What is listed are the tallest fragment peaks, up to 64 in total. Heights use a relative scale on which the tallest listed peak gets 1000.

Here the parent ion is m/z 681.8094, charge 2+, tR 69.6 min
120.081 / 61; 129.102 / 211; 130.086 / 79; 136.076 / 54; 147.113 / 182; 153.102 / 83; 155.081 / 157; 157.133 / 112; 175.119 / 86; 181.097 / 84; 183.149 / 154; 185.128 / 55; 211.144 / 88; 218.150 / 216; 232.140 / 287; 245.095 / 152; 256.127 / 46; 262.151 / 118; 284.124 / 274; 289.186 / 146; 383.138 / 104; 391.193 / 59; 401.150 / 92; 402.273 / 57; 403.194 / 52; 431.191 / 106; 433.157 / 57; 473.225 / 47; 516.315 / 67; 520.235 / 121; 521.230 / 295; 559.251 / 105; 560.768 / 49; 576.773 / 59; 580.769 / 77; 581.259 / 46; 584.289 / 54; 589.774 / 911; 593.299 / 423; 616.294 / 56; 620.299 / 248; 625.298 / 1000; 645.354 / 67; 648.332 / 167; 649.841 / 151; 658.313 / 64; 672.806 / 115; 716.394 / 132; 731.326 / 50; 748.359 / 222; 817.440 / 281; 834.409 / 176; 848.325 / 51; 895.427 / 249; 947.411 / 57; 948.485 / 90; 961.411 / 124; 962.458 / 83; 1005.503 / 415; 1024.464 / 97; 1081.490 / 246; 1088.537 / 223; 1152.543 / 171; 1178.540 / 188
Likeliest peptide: C[+39.9949]VGTQWKEESR
Conf.: very low
Observed mass: 1361.604 Da
Annotation:
  175.119 y1
  262.151 y2
  391.193 y3
  520.235 y4
  648.332 y5
  834.409 y6
  962.458 y7
  560.768 y9^2
  401.150 b4
  473.225 y7-NH3^2
  383.138 b4-H2O
  672.806 p-H2O^2

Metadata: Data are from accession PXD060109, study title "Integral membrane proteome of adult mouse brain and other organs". Sample from Mus musculus. Conditions of this sample: genotype: wild type; material: lung; extract: integral membrane fraction (carbonate-extracted); time: adult. The digest was prepared with trypsin.